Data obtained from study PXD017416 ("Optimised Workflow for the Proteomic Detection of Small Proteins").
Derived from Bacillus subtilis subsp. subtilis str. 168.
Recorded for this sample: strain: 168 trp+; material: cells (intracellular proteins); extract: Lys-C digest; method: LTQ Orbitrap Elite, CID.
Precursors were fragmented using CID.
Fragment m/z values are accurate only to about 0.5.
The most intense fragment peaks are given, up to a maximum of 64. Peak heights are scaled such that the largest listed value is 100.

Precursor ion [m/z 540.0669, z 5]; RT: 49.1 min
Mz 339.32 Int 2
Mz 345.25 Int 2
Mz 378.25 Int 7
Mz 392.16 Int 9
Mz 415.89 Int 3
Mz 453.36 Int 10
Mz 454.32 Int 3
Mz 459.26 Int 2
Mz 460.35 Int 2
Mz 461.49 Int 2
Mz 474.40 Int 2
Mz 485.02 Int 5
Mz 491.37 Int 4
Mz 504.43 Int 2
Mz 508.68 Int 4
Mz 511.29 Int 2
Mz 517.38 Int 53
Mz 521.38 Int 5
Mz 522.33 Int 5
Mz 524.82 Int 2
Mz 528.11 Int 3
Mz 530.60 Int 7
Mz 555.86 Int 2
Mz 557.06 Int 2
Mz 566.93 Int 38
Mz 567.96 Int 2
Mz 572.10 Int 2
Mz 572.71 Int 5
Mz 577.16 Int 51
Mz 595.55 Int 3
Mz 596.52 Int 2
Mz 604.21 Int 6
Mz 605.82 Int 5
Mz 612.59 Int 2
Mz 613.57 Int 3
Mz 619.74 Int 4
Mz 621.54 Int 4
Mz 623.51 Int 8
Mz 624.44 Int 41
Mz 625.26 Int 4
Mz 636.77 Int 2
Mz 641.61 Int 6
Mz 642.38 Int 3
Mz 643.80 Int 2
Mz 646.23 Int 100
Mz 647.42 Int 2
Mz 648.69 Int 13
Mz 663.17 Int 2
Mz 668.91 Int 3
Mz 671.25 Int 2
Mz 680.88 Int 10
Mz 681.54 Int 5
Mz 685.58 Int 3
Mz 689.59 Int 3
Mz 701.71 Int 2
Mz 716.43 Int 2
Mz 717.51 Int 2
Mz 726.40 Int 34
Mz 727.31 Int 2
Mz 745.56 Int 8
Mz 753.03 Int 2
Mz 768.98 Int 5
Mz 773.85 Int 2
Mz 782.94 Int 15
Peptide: IYDPHTYEGMEDLVQAFVERRK (confidence 90%)
Mods: none
Monoisotopic mass: 2695.3064 Da
Share of listed intensity explained: 33%
Bonds covered: 6 of 21
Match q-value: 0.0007
Source protein: Phosphate acetyltransferase (pta, P39646)
Residues: 69-90
Species: Bacillus subtilis
Neutral mass: 2695.298 Da
Order not shown by the fragments: I1-D3, P4-E11, A16-K22
Assignments: 392.16 is b(3); 453.36 is y(7) 2+; 517.38 is y(8) 2+; 566.93 is y(9) 2+; 623.51 is y(10) 2+; 680.88 is y(11) 2+; 726.40 is b(12) 2+; 782.94 is b(13) 2+